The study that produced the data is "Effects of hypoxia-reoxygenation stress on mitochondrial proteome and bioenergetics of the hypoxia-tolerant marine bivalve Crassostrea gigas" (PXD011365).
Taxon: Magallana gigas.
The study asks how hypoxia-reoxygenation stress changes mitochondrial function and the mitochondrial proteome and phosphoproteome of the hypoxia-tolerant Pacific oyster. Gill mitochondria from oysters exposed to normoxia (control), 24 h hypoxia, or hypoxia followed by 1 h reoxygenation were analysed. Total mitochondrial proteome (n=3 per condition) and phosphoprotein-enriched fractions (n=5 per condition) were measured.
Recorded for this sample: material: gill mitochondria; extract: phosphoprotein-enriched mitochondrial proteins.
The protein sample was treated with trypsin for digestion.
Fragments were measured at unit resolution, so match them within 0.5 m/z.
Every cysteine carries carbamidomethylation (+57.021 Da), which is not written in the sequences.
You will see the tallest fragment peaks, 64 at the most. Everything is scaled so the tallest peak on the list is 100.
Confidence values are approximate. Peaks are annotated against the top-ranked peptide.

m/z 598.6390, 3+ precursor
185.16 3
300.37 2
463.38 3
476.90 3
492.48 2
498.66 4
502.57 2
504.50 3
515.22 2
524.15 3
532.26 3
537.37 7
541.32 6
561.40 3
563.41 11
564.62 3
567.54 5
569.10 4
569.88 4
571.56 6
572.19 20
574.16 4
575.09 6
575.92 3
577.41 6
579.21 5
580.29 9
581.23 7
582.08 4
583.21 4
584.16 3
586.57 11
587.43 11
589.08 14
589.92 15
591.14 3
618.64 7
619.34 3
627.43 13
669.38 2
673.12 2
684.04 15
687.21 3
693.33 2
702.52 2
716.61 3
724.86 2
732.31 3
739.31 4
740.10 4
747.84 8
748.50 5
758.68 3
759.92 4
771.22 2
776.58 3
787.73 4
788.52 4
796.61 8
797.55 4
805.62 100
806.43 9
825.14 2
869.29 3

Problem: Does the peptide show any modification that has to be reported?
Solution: Modifications to report: none.

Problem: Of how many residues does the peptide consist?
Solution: The peptide is 17 residues long.

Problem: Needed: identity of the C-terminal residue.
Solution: It is lysine (K).

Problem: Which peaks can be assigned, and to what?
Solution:
* 586.57 = y6
* 788.52 = y8 +SD
* 563.41 = y11²⁺ +EAH
* 627.43 = y12²⁺ +Q
* 684.04 = y13²⁺ +L
* 747.84 = y14²⁺ +Q
* 805.62 = y15²⁺ +D
* 185.16 = b2 +AL
* 541.32 = b5 +DQL
* 669.38 = b6 +Q
* 869.29 = b8 +EA

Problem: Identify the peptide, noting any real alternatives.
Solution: ALDQLQEAHSDTIGAPK
Conf.: 99%

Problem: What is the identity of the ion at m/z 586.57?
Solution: Ion: y6. m/z: 586.57. Corresponds to the last 6 residues (TIGAPK), charge 1+.

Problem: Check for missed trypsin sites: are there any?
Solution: None.

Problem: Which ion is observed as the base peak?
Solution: It is y15²⁺ at m/z 805.62: the last 15 residues (DQLQEAHSDTIGAPK), charge 2+.

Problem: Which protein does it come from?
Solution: Peroxisomal ATPase PEX6 (A0A8W8I4X8), residues 823 to 839; number of other genes with the same peptide: 2.